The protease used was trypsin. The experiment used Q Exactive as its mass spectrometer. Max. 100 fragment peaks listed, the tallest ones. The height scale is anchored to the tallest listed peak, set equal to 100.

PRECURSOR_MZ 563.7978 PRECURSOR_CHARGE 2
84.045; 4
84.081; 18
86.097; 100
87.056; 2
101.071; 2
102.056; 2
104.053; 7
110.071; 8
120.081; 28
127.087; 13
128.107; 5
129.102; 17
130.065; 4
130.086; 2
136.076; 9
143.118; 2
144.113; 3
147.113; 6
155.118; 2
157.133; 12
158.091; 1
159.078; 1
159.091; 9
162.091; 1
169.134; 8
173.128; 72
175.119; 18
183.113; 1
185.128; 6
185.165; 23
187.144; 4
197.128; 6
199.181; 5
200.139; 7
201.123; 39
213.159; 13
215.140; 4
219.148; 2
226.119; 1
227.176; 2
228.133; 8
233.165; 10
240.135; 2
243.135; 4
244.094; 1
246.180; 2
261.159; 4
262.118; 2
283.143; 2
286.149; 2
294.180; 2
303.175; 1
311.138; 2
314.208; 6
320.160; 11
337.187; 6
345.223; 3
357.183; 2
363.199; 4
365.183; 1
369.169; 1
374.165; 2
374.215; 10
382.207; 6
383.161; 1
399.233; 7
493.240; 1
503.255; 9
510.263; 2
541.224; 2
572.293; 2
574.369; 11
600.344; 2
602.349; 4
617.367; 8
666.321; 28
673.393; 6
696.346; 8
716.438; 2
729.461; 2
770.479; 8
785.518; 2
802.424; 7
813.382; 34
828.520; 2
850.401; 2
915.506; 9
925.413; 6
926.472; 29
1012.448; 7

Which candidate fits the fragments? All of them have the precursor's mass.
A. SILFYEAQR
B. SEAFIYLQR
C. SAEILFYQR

Which one? A, SILFYEAQR. Match counts for b and y ions: 9 for A, 2 for B and 3 for C.

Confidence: 0.99
Explained peaks: 84.045 is E-H2O immonium, 86.097 is L/I immonium, 101.071 is Q immonium, 102.056 is E immonium, 120.081 is F immonium, 136.076 is Y immonium, 158.091 is y1-NH3+, 173.128 is a2+, 175.119 is y1+, 183.113 is b2-H2O+, 199.181 is int IL-CO, 201.123 is b2+, 227.176 is int IL, 233.165 is int LF-CO, 261.159 is int LF, 283.143 is int FY-CO, 286.149 is y2-NH3+, 303.175 is y2+, 311.138 is int FY, 314.208 is b3+, 357.183 is y3-NH3+, 374.215 is y3+, 503.255 is y4+, 666.321 is y5+, 813.382 is y6+, 926.472 is y7+
Likely co-fragmented peptide: LSGGDWFTSR, 2+, precursor 563.27. Ions: 363.199 is y3+, 510.263 is y4+, 696.346 is y5+, 925.413 is y8+, 1012.448 is y9+